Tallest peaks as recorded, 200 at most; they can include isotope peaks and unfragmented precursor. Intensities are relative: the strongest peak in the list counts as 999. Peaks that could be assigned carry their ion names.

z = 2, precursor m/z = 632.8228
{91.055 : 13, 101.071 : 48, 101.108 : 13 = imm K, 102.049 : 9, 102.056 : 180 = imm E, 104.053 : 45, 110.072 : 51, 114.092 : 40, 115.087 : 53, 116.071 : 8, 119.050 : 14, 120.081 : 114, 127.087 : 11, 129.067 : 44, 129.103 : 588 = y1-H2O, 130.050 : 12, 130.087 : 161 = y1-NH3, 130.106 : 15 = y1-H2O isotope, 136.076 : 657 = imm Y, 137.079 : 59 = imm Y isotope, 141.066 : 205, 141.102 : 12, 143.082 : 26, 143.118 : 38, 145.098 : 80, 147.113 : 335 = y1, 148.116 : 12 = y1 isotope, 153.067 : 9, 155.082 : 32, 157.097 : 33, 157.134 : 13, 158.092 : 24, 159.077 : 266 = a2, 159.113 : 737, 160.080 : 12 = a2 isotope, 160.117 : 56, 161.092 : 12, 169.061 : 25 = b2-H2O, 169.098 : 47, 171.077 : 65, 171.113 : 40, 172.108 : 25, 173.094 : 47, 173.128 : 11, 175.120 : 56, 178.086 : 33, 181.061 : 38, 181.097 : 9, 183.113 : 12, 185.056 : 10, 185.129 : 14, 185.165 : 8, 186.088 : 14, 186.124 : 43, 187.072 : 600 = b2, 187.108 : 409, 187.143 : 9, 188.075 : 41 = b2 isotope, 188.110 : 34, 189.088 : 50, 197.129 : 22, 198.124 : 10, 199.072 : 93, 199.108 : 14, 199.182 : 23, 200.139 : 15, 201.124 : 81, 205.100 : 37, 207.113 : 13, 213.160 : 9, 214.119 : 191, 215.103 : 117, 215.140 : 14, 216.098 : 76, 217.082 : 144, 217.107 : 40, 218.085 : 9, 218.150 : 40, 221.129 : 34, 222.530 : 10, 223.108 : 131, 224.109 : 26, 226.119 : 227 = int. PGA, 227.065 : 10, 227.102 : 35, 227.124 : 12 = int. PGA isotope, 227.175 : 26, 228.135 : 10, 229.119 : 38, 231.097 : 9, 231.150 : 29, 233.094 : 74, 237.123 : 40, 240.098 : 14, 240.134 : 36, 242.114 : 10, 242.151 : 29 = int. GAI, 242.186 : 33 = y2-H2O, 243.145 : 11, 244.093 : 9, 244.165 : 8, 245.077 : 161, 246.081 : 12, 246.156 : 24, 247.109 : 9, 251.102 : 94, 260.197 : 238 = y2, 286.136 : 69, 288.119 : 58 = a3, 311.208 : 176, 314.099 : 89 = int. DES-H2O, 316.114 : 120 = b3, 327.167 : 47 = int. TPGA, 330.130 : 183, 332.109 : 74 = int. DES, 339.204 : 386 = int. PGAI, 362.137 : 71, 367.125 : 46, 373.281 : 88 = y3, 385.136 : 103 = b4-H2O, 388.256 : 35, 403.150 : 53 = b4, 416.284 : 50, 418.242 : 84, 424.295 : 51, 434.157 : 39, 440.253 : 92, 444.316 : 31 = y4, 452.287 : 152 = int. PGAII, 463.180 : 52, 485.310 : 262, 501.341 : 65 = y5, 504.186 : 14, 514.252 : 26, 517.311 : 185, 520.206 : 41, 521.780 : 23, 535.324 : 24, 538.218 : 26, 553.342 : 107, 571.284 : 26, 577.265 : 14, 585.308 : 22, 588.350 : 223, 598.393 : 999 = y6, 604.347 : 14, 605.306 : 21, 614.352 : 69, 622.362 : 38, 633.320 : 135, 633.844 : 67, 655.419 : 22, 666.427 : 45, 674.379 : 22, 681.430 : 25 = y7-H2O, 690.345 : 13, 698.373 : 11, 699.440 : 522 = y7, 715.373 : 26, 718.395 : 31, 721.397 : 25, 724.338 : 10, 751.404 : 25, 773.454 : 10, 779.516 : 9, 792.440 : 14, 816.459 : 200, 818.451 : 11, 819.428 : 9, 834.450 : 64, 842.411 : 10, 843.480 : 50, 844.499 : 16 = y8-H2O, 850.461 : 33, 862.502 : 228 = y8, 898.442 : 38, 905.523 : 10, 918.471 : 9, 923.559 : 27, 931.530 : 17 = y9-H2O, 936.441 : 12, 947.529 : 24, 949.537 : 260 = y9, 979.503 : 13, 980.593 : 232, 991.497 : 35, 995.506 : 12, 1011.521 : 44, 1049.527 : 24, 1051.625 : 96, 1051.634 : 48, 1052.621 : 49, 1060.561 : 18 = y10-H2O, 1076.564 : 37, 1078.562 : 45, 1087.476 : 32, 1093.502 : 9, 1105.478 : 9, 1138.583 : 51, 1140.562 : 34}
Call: ADESYTPGAIIK 0.99
Chemical formula: C56H89N13O20 | Monoisotopic mass: 1263.6347 Da | Precursor mass error: -2.9 ppm | Intensity explained: 45% | Cleavages seen: 10 of 11 | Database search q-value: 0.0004 | Protein match: Peroxisomal hydratase-dehydrogenase-epimerase (SMACR_09269, A0A8S8ZHD1) | Protein positions: 260-271 | Protein's organism: Sordaria macrospora | Measured neutral mass: 1263.631 Da

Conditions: In terms of species, the sample is from Sordaria macrospora. The study establishes TurboID-based proximity labeling (BioID) in the filamentous fungus Sordaria macrospora, using the STRIPAK complex interactor SCI1 as bait. Four biological replicates of a deletion strain complemented with SCI1-TurboID and four of a control strain expressing free TurboID were biotin-boosted, and biotinylated proteins were affinity-enriched and quantified label-free. The sample: material: mycelium; medium: Sordaria Westergaard's medium with 50 nM biotin and 40 mg/L arginine; time: 4 days growth; treatment: biotin boost 10 µM, 30 min; extract: biotin affinity purification (Strep-Tactin). Peptides were produced with trypsin as the protease. The instrument in this experiment was Q Exactive HF. Where isotope peaks gave a fragment's charge, it was converted to its singly charged m/z.